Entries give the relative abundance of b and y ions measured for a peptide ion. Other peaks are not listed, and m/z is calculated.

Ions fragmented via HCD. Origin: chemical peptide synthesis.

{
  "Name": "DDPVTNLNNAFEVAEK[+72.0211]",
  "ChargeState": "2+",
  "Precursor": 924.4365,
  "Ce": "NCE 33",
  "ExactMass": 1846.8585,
  "mz": [231.061,328.114,427.182,528.230,647.325,755.357,794.393,809.410,865.430,979.473,1093.516,1206.600,1320.643,1421.691],
  "h": [11.3,100.0,18.7,10.8,38.3,18.1,33.0,7.4,25.6,27.8,64.9,33.9,44.7,64.1],
  "ann": ["b2","b3","b4","b5","y5","b7","y6","y14^2","y7","y8","y9","y10","y11","y12"]
}

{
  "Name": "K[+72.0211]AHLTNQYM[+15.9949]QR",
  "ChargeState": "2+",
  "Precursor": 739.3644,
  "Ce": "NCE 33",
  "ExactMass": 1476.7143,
  "mz": [175.119,272.160,303.178,409.219,433.230,450.213,522.303,603.788,613.276,623.351,639.306,737.394,741.335,855.378,865.453,956.425,1028.516,1069.510,1175.551,1206.568,1277.606,1303.610],
  "h": [14.8,12.0,8.4,100.0,1.0,5.4,25.6,59.2,7.7,10.6,9.9,4.6,8.2,21.3,9.0,77.2,6.7,42.8,1.9,16.6,3.3,1.5],
  "ann": ["y1","b2","y2","b3","b7^2","y3","b4","y9^2","y4","b5","y10^2","b6","y5","y6","b7","y7","b8","y8","b9","y9","y10","b10"]
}

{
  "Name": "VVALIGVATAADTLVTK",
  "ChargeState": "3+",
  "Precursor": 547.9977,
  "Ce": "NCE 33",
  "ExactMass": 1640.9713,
  "mz": [147.113,199.144,248.160,270.181,347.229,374.216,383.265,460.258,460.313,496.349,553.371,561.361,652.439,676.388,723.476,747.425,818.462,919.509,990.547,1089.615,1146.636],
  "h": [15.0,57.1,31.8,43.0,23.0,2.3,22.6,3.7,9.5,6.6,32.5,28.6,17.5,50.5,6.3,100.0,62.5,47.5,28.5,2.7,18.5],
  "ann": ["y1","b2","y2","b3","y3","y7^2","b4","y9^2","y4","b5","b6","y5","b7","y6","b8","y7","y8","y9","y10","y11","y12"]
}

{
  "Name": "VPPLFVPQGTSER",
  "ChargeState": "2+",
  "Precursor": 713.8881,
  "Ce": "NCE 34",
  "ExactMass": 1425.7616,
  "mz": [175.119,197.128,294.181,387.691,391.194,407.265,437.225,549.263,554.334,615.828,653.402,664.354,677.321,774.374,873.442,1020.511,1133.595,1230.648,1327.700],
  "h": [11.2,18.2,4.7,1.6,0.9,2.4,0.9,2.2,19.3,5.9,3.9,79.5,1.9,74.7,19.1,25.1,11.4,100.0,1.4],
  "ann": ["y1","b2","b3","y7^2","y3","b4","y8^2","y5","b5","y11^2","b6","y12^2","y6","y7","y8","y9","y10","y11","y12"]
}

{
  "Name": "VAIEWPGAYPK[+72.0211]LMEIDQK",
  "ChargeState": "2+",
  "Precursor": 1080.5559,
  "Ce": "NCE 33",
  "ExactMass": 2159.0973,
  "mz": [147.113,171.113,275.171,284.197,390.198,413.239,503.282,587.313,599.319,632.325,763.365,781.400,824.430,874.440,876.450,987.493,1076.566,1173.618,1336.682,1397.746,1407.719,1464.740,1561.793,1747.872],
  "h": [11.5,20.3,14.0,18.8,9.8,28.8,5.6,7.5,11.7,10.7,15.1,13.8,4.2,6.2,15.4,3.3,6.0,89.7,24.6,30.0,4.8,13.2,100.0,5.1],
  "ann": ["y1","b2","y2","b3","y3","b4","y4","y9^2","b5","y5","y6","y13^2","b8","y14^2","y7","b9","y8","y9","y10","b12","y11","y12","y13","y14"]
}

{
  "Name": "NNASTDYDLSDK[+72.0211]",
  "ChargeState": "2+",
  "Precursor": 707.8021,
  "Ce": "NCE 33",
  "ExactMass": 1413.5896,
  "mz": [219.134,229.093,300.130,334.161,421.193,534.277,649.304,812.367,927.394,1028.442,1115.474,1186.511],
  "h": [15.3,100.0,47.2,34.1,61.2,40.0,35.0,43.6,40.3,45.7,80.5,49.5],
  "ann": ["y1","b2","b3","y2","y3","y4","y5","y6","y7","y8","y9","y10"]
}

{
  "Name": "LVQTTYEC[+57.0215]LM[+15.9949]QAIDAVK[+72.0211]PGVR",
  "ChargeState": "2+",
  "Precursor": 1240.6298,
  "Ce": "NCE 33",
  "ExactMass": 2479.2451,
  "mz": [175.119,213.160,428.262,628.378,727.446,798.483,913.510,1026.594,1097.631,1225.690],
  "h": [25.6,13.1,100.0,47.6,8.2,50.9,25.6,16.5,32.6,10.8],
  "ann": ["y1","b2","y4","y5","y6","y7","y8","y9","y10","y11"]
}